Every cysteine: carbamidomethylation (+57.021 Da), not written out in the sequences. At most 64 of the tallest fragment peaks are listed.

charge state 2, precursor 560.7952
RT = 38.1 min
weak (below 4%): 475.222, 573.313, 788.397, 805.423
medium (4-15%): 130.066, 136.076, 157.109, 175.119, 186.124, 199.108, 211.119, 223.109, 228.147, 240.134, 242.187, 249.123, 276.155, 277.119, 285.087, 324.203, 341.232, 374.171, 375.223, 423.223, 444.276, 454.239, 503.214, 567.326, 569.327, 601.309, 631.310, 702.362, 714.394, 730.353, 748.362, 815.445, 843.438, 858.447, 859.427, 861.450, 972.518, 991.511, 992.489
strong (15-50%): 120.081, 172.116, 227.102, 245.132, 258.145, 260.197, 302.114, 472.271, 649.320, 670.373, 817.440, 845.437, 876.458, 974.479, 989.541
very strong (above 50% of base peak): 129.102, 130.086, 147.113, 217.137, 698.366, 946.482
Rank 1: MLARPEFEK
Estimated confidence: confident
Formula: C50H81N13O14S; Calculated mass: 1119.5747 Da; From protein: LysM domain protein (TDE_0018, Q73RR7); Position in protein: 134-142; Organism: Treponema denticola; Precursor neutral mass: 1119.576 Da; Stretches of unproven order: none
Peak labels:
imm F	120.081
y1-H2O	129.102
y1-NH3	130.086
y1	147.113
int PE-CO	199.108
a2	217.137
int PE	227.102
int AR	228.147
b2	245.132
int EF-CO	249.123
y2-H2O	258.145
y2	276.155
int EF	277.119
int LAR	341.232
int PEF	374.171
y3	423.223
a4	444.276
int ARPE	454.239
b4	472.271
int PEFE	503.214
b5	569.327
y5-H2O	631.310
y5	649.320
a6	670.373
b6	698.366
y6-NH3	788.397
y6	805.423
a7	817.440
b7	845.437
y7-H2O	858.447
y7-NH3	859.427
y7	876.458
a8	946.482
y8-NH3	972.518
b8	974.479
y8	989.541

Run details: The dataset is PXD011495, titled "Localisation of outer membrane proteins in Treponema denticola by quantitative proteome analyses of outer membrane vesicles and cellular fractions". The origin of the sample is Treponema denticola ATCC 35405. Sample details: strain: ATCC 35405. Digested with trypsin. Spectra were recorded on Q Exactive using HCD fragmentation.